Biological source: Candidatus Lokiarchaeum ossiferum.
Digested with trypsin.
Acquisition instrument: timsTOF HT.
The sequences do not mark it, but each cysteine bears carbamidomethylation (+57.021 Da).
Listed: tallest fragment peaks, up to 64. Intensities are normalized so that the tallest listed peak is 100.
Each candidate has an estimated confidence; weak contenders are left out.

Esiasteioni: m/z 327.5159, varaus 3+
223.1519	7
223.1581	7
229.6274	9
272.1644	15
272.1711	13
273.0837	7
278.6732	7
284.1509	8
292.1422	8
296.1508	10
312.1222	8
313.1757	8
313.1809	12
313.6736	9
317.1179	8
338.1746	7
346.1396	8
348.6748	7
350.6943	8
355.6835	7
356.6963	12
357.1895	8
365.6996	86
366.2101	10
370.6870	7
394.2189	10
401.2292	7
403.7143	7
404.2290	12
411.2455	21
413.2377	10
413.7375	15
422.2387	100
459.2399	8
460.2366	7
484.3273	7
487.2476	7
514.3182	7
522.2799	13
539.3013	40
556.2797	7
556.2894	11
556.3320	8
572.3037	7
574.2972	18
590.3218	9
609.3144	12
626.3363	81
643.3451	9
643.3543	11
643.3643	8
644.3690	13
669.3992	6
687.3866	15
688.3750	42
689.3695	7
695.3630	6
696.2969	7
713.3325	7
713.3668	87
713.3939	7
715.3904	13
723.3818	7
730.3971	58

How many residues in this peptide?
Residue count: 8.

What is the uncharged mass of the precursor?
In daltons, 979.526, from (m/z − 1.00728) × 3.

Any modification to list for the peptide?
No.

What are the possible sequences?
HISSQRPR - confident

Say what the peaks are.
| m/z | ion |
|---|---|
| 223.1581 | a(2) |
| 272.1711 | y(2) |
| 278.6732 | y(4)^2 |
| 313.1809 | y(5)-H2O^2 |
| 313.6736 | y(5)-NH3^2 |
| 356.6963 | y(6)-H2O^2 |
| 357.1895 | y(6)-NH3^2 |
| 365.6996 | y(6)^2 |
| 403.7143 | b(7)^2 |
| 411.2455 | y(3)-NH3 |
| 413.2377 | y(7)-H2O^2 |
| 413.7375 | y(7)-NH3^2 |
| 422.2387 | y(7)^2 |
| 539.3013 | y(4)-NH3 |
| 556.3320 | y(4) |
| 626.3363 | y(5)-NH3 |
| 643.3643 | y(5) |
| 713.3668 | y(6)-NH3 |
| 730.3971 | y(6) |

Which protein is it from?
Uncharacterized protein (NEF87_004387, A0ABY6HZ00), residues 829 to 836.

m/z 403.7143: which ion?
m/z 403.7143 is due to b(7)^2, that is, the first 7 residues (HISSQRP), charge 2+.

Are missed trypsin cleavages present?
There are none.